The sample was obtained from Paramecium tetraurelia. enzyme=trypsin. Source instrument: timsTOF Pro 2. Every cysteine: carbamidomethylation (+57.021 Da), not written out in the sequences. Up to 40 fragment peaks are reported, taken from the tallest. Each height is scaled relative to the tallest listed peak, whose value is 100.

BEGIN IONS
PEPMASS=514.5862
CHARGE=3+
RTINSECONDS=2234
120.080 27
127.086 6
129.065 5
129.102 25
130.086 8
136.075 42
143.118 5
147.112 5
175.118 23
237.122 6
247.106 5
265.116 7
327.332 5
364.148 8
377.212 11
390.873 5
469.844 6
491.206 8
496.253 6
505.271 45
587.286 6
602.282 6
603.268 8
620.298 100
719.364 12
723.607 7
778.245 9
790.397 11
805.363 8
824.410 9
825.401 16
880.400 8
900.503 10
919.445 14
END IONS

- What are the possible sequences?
  SGTLTYEAVDQTTR 0.99

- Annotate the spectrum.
  175.118: y1 +R
377.212: y3 +TT
505.271: y4 +Q
620.298: y5 +D
719.364: y6 +V
790.397: y7 +A
919.445: y8 +E
602.282: y5-H2O
603.268: y5-NH3
805.363: b8-H2O
237.122: int TY-CO
247.106: int TY-H2O
265.116: int TY
364.148: int YEA
136.075: imm. Y

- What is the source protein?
  Succinate--CoA ligase [ADP-forming] subunit alpha, mitochondrial (GSPATT00001403001, A0CWN3), residues 195 to 208 (shared; other genes: 3).

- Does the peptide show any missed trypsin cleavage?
  The peptide contains none.